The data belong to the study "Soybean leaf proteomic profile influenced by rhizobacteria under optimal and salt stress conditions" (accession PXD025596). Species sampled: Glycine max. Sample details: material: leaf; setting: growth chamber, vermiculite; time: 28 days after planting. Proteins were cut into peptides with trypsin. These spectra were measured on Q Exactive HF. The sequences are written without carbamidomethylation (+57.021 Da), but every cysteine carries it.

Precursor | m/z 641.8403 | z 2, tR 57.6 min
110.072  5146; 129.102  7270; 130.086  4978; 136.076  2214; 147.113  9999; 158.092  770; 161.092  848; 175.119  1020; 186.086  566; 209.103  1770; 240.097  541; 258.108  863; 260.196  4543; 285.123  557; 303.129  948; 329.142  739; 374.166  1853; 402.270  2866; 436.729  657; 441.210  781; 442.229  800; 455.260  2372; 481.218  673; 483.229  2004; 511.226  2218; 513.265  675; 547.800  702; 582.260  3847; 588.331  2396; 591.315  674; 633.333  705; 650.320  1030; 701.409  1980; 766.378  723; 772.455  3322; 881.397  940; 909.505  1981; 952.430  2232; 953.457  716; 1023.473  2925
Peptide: TSNAHAIADAALK - near certain
Molecular formula: C54H91N17O19
Error: -1.3 ppm
Share of listed intensity explained: 90%
Order not fixed by the main ion series: none
Peaks accounted for: imm(H) at 110.07, y1-H2O at 129.10, y1-NH3 at 130.09, y1 at 147.11, NA-CO internal at 158.09, a2 at 161.09, NA internal at 186.09, AH internal at 209.10, ADA internal at 258.11, y2 at 260.20, b3-H2O at 285.12, b3 at 303.13, ADAA internal at 329.14, b4 at 374.17, y4 at 402.27, b9^2+ at 441.21, y9^2+ at 455.26, a5 at 483.23, b5 at 511.23, y11^2+ at 547.80, b6 at 582.26, y6 at 588.33, y12^2+ at 591.32, p-NH3^2+ at 633.33, y7 at 701.41, b8 at 766.38, y8 at 772.46, b9 at 881.40, y9 at 909.51, b10 at 952.43, b11 at 1023.47